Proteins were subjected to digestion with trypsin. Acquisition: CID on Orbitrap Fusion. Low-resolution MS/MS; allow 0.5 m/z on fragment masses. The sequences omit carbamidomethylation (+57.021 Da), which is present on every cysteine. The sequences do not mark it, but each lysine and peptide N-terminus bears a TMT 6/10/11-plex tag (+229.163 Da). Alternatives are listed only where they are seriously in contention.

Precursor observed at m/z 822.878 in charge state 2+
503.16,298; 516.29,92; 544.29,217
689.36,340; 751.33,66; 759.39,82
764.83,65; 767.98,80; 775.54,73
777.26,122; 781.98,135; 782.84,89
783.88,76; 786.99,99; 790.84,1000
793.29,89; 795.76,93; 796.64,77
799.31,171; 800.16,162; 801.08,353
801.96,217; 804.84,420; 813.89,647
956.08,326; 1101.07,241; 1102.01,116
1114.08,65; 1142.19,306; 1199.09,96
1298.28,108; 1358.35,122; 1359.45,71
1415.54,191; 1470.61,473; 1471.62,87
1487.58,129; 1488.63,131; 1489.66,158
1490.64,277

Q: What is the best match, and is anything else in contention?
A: GPCPGEEGEGVGDR
Match probability: 99%

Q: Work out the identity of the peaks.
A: 503.16 = y5; 689.36 = y7 +GE; 1101.07 = y11; 1358.35 = y13 +PC; 544.29 = b3 +GPC; 956.08 = b7; 1142.19 = b9 +GE; 1199.09 = b10 +G; 1298.28 = b11 +V; 1470.61 = b13 +GD; 799.31 = a6; 813.89 = parent-H2O++; 1102.01 = y11 M+1; 1359.45 = y13 M+1; 1471.62 = b13 M+1